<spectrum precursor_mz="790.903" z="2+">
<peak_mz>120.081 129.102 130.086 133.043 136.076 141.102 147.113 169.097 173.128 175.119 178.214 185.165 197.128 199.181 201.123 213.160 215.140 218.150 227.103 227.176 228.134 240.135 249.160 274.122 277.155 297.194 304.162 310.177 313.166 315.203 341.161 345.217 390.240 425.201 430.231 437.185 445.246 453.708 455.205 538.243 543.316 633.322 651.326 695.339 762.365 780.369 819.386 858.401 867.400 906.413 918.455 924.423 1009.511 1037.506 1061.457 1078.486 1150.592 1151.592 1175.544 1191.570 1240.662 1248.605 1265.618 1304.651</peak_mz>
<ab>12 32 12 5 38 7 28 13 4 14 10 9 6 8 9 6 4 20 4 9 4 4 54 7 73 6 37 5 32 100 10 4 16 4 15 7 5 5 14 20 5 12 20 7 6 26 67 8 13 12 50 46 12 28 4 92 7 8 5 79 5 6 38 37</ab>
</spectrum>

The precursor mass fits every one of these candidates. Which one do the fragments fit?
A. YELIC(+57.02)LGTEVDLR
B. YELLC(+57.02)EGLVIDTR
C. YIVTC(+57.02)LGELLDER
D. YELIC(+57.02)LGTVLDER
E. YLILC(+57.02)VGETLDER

The answer is E.

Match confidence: almost certain
Ions assigned: 133.043 imm C(cam); 136.076 imm Y; 175.119 y1; 197.128 internal TL-H2O; 199.181 internal LI-CO; 215.140 internal TL; 227.176 internal LI; 249.160 a2; 274.122 internal LC(+57.02); 277.155 b2; 304.162 y2; 390.240 b3; 633.322 y5; 762.365 y6; 819.386 y7; 918.455 y8; 1061.457 y9-NH3; 1078.486 y9; 1191.570 y10; 1304.651 y11